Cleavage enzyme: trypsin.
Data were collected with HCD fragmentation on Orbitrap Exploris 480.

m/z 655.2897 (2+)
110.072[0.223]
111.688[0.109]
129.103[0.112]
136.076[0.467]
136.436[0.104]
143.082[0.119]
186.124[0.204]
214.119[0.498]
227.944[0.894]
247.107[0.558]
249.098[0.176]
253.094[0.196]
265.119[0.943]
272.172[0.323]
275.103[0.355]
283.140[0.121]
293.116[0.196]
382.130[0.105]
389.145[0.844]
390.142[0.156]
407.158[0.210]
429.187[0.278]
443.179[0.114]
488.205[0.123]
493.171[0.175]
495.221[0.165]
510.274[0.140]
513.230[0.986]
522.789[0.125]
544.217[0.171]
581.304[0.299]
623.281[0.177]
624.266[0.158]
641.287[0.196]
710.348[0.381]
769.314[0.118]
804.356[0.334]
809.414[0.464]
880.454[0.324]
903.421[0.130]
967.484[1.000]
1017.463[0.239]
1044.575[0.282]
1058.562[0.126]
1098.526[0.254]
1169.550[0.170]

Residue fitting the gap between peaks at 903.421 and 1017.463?
Taking the difference yields 114.042, in agreement with asparagine (N), residue mass 114.043.

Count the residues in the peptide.
Length: 10 residues.

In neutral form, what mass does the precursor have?
With 1.00728 as the proton mass, (m/z − 1.00728) × 2 = 1308.565 Da.

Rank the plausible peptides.
EYNVYQHDEL (confidence 99%)

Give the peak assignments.
immonium H 110.07, immonium Y 136.08, int NV-CO 186.12, int NV 214.12, int HD 253.09, a2 265.12, b2-H2O 275.10, b2 293.12, b3-H2O 389.15, b3 407.16, int YQH 429.19, b4-H2O 488.21, y4-H2O 495.22, y4 513.23, int YQHD 544.22, y5-H2O 623.28, y5-NH3 624.27, y5 641.29, y6 804.36, y7 903.42, y8 1017.46

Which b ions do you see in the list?
b2 and b3.

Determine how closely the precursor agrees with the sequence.
The calculated m/z equals 655.2884; accordingly, the error equals +2.0 ppm.

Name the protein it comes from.
peptidylprolyl isomerase (GW7_13518, G5B0U3, Heterocephalus glaber), residues 271 to 280 (not unique: other genes encoding it, 1).

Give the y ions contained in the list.
y4, y5, y6, y7 and y8.